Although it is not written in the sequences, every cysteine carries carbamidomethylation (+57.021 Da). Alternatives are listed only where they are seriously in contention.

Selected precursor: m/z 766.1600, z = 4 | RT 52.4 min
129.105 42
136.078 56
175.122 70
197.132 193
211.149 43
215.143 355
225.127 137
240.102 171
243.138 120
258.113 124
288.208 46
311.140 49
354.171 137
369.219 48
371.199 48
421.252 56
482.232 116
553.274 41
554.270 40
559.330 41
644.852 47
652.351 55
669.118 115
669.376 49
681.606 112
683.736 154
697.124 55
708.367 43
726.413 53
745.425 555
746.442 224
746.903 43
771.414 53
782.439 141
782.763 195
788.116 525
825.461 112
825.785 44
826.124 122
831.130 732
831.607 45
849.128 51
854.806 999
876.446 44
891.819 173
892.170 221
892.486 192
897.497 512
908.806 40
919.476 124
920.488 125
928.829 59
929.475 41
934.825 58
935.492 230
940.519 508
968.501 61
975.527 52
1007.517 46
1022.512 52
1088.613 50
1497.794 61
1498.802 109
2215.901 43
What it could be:
- ELEQAEQGQGLLEERGRILLSLSYSSR	0.60
Measured neutral mass: 3060.611 Da
Annotated peaks:
m/z 136.078: Imm-Y
m/z 175.122: y1
m/z 215.143: a2
m/z 225.127: b2-H2O
m/z 243.138: b2
m/z 354.171: b3-H2O
m/z 371.199: LEQ internal
m/z 482.232: b4-H2O
m/z 553.274: b5-H2O
m/z 683.736: y18+++
m/z 726.413: y19+++
m/z 745.425: y20+++
m/z 788.116: y21+++
m/z 831.130: y22+++
m/z 854.806: y23+++
m/z 897.497: y24+++

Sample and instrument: The sample under study is from Homo sapiens. The protein sample was treated with trypsin for digestion. For these spectra the fragmentation method was HCD.